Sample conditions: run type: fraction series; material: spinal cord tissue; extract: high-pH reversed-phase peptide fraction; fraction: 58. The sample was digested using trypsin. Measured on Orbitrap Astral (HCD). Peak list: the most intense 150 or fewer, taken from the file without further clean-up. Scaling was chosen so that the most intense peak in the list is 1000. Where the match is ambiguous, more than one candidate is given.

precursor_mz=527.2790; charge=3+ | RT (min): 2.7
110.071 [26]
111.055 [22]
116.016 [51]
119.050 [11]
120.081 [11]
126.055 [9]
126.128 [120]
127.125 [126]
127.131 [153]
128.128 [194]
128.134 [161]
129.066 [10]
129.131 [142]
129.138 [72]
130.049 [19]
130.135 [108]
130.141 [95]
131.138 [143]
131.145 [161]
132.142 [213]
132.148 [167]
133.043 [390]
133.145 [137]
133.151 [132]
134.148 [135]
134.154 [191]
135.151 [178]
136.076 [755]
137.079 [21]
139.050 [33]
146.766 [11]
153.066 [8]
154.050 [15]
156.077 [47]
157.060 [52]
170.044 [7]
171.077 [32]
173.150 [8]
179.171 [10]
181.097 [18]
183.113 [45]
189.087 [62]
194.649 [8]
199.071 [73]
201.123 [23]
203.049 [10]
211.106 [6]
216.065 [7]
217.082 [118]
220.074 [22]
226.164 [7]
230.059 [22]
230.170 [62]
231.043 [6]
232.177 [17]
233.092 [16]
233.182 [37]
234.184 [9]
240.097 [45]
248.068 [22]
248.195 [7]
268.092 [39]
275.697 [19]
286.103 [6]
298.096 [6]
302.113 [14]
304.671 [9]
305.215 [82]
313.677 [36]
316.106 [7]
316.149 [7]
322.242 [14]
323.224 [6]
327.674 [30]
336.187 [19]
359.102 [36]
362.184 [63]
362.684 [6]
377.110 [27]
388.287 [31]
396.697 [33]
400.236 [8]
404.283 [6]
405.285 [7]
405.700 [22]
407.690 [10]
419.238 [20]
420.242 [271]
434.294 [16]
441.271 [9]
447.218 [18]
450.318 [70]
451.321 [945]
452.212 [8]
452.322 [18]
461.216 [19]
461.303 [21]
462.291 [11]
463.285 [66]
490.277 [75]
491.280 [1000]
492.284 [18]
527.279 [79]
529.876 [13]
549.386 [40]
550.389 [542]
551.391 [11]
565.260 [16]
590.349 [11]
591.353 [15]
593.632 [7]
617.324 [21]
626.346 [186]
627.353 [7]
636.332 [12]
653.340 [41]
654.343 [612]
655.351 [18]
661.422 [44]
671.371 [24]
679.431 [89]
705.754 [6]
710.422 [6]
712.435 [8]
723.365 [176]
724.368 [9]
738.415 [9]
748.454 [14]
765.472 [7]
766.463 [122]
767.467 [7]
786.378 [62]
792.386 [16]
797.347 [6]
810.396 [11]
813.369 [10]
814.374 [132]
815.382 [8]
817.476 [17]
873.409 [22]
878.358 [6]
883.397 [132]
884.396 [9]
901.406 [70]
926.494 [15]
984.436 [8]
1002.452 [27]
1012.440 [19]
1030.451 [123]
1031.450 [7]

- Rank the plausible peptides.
  (+304.21)-DAYC(+57.02)SEVK(+304.21), probability 99%

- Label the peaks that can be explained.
  451.321 is y1; 226.164 is y1 2+; 550.389 is y2; 275.697 is y2 2+; 679.431 is y3; 766.463 is y4; 926.494 is y5; 420.242 is b1; 491.280 is b2; 654.343 is b3; 814.374 is b4; 901.406 is b5; 1030.451 is b6; 434.294 is y1-NH3; 661.422 is y3-H2O; 748.454 is y4-H2O; 636.332 is b3-H2O; 883.397 is b5-H2O; 1012.440 is b6-H2O; 463.285 is a2; 626.346 is a3; 786.378 is a4; 873.409 is a5; 1002.452 is a6; 527.279 is p 3+; 189.087 is internal-SE-CO; 199.071 is internal-SE-H2O; 217.082 is internal-SE; 220.074 is internal-C(+57.02)S-CO; 230.059 is internal-C(+57.02)S-H2O; 248.068 is internal-C(+57.02)S; 316.149 is internal-SEV; 359.102 is internal-C(+57.02)SE-H2O; 377.110 is internal-C(+57.02)SE; 133.043 is immonium C(cam); 136.076 is immonium Y; 305.215 is whole tag; 126.128 is tag reporter; 127.125 is tag reporter; 127.131 is tag reporter; 128.128 is tag reporter; 128.134 is tag reporter; 129.131 is tag reporter; 129.138 is tag reporter; 130.135 is tag reporter; 130.141 is tag reporter; 131.138 is tag reporter; 131.145 is tag reporter; 132.142 is tag reporter; 132.148 is tag reporter; 133.145 is tag reporter; 133.151 is tag reporter; 134.148 is tag reporter; 134.154 is tag reporter; 135.151 is tag reporter; 137.079 is immonium Y M+1; 452.322 is y1 M+1; 492.284 is b2 M+1; 551.391 is y2 M+1; 627.353 is a3 M+1; 655.351 is b3 M+1; 767.467 is y4 M+1; 815.382 is b4 M+1; 884.396 is b5-H2O M+1; 1031.450 is b6 M+1

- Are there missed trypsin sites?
  No missed cleavages.

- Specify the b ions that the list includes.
  b1, b2, b3, b4, b5 and b6.

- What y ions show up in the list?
  y1, y2, y3, y4 and y5.